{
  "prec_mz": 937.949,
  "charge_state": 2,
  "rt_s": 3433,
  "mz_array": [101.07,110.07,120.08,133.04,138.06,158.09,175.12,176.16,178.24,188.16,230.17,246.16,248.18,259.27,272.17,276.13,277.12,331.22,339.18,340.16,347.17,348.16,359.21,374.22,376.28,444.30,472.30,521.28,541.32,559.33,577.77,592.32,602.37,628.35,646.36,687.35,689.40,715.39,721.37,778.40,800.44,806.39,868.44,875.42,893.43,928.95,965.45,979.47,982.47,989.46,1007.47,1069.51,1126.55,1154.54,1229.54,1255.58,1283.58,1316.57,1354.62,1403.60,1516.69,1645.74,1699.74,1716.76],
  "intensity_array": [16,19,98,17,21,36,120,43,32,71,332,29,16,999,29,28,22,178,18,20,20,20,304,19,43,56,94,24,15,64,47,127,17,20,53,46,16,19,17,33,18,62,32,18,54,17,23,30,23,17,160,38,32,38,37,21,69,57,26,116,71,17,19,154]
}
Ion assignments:
175.12 y1
246.16 y2
374.22 y3
521.28 y4
592.32 y5
721.37 y6
868.44 y7
982.47 y8
1069.51 y9
1229.54 y10
1316.57 y11
1403.60 y12
1516.69 y13
359.21 b1
472.30 b2
559.33 b3
646.36 b4
806.39 b5
893.43 b6
1007.47 b7
1154.54 b8
1283.58 b9
1354.62 b10
158.09 y1-NH3
965.45 y8-NH3
541.32 b3-H2O
628.35 b4-H2O
875.42 b6-H2O
989.46 b7-H2O
331.22 a1
444.30 a2
778.40 a5
979.47 a7
1126.55 a8
1255.58 a9
928.95 precursor-H2O 2+
276.13 FQ internal
277.12 FE internal
347.17 AFQ internal
348.16 FEA internal
101.07 Q immonium
120.08 F immonium
133.04 C(cam) immonium
230.17 tag ion
Potential peptides:
1. (+229.16)-EISSC(+57.02)SNFEAFQAR (very high, 99%)
PTMs: a TMT 6/10/11-plex tag on the N-terminus and carbamidomethylation on C5
Chemical formula: C77[13C]4H124N21[15N]O27S
Monoisotopic mass: 1873.8832 Da
Explained intensity: 62%
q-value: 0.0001
Protein match: Serine--tRNA ligase (serS, P37464)
Position in protein: 349-362
Neutral mass: 1873.883 Da

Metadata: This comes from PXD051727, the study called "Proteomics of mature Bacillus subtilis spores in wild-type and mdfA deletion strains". The sample was taken from Bacillus subtilis PY79. Sample details: strain: PY79; material: mature spores; extract: high pH reversed-phase peptide fraction; fraction: 3. Digestion protease: trypsin. The instrument in this experiment was Orbitrap Fusion.